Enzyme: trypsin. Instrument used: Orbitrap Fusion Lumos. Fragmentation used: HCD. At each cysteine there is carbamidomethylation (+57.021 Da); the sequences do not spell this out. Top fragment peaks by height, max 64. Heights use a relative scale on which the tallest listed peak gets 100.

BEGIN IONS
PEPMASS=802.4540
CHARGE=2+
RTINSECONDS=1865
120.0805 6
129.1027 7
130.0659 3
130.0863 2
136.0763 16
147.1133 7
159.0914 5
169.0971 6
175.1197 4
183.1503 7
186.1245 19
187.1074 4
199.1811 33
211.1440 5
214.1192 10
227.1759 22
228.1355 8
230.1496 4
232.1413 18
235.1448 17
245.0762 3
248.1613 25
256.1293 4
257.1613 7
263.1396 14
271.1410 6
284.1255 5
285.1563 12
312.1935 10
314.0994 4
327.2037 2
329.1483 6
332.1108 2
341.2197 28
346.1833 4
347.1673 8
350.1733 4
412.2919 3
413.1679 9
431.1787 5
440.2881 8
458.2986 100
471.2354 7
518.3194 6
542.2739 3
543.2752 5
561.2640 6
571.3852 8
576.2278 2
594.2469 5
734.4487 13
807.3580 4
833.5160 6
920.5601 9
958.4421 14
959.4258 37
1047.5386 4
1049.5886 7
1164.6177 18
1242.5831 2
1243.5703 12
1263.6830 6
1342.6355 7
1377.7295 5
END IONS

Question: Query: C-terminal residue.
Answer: K, that is, lysine.

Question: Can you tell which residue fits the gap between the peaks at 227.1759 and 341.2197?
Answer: With a residue mass of 114.0429, asparagine (N) matches the gap of 114.0438.

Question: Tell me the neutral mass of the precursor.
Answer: The neutral mass is 1602.893 Da, from (m/z − 1.00728) × 2.

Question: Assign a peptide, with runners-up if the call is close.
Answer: LLNVDESVYIPITK
Estimated probability: 99%

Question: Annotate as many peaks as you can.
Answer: 458.2986: y4+, 199.1811: a2+, 341.2197: b3+, 248.1613: y2+, 227.1759: b2+, 186.1245: int(NV-CO), 1164.6177: y10+, 235.1448: int(VY-CO), 136.0763: immonium Y, 263.1396: int(VY), 734.4487: y6+, 214.1192: int(NV), 312.1935: int(PIT), 228.1355: int(LN), 440.2881: b4+, 571.3852: y5+, 147.1133: y1+, 183.1503: int(IP-CO), 129.1027: y1-H2O+, 1049.5886: y9+, 329.1483: int(NVD), 169.0971: int(SV-H2O), 833.5160: y7+, 1263.6830: y11+, 211.1440: int(IP), 1377.7295: y12+, 431.1787: int(VDES), 350.1733: int(SVY), 230.1496: y2-H2O+, 314.0994: int(DES-H2O), 187.1074: int(SV), 412.2919: a4+, 245.0762: int(DE), 327.2037: int(LNV), 332.1108: int(DES), 130.0863: y1-NH3+

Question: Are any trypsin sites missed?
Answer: Zero missed sites.

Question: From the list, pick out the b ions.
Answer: b2, b3 and b4.